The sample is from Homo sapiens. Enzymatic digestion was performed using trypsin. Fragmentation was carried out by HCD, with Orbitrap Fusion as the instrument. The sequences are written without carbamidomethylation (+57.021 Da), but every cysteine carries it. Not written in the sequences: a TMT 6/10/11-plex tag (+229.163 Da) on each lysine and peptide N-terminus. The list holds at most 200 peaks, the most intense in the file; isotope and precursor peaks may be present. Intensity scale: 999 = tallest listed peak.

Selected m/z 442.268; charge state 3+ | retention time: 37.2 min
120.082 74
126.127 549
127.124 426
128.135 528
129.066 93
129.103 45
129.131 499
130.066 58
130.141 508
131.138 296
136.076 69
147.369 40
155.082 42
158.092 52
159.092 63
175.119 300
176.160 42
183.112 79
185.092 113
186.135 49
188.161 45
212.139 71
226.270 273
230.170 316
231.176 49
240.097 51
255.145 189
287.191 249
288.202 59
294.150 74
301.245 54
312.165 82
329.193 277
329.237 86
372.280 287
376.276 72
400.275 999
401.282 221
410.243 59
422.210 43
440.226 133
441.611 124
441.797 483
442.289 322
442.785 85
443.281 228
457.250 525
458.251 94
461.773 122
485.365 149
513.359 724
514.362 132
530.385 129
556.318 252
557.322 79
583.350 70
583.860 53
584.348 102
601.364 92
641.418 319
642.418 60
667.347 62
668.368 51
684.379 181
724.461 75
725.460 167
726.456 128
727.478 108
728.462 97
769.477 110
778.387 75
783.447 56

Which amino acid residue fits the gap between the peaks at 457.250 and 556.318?
For a gap of 99.068, the match is valine (V), with residue mass 99.068.

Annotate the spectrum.
m/z 175.12: y(1)
m/z 329.19: y(3)
m/z 457.25: y(4)
m/z 556.32: y(5)
m/z 684.38: y(6)
m/z 287.19: b(1)
m/z 400.28: b(2)
m/z 513.36: b(3)
m/z 641.42: b(4)
m/z 769.48: b(5)
m/z 158.09: y(1)-NH3
m/z 255.15: y(2)-NH3
m/z 312.17: y(3)-NH3
m/z 440.23: y(4)-NH3
m/z 667.35: y(6)-NH3
m/z 372.28: a(2)
m/z 485.37: a(3)
m/z 155.08: internal-GP
m/z 230.17: intact tag
m/z 126.13: reporter ion
m/z 127.12: reporter ion
m/z 128.14: reporter ion
m/z 129.13: reporter ion
m/z 130.14: reporter ion
m/z 131.14: reporter ion
m/z 231.18: intact tag M+1
m/z 401.28: b(2) M+1
m/z 458.25: y(4) M+1
m/z 514.36: b(3) M+1
m/z 557.32: y(5) M+1
m/z 642.42: b(4) M+1

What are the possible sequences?
* GLLQQVQGPR, confident, 99%

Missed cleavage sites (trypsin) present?
Missed cleavages: none.

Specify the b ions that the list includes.
b1, b2, b3, b4 and b5.

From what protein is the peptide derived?
Transmembrane protein 214 (TMEM214, Q6NUQ4), residues 470 to 479.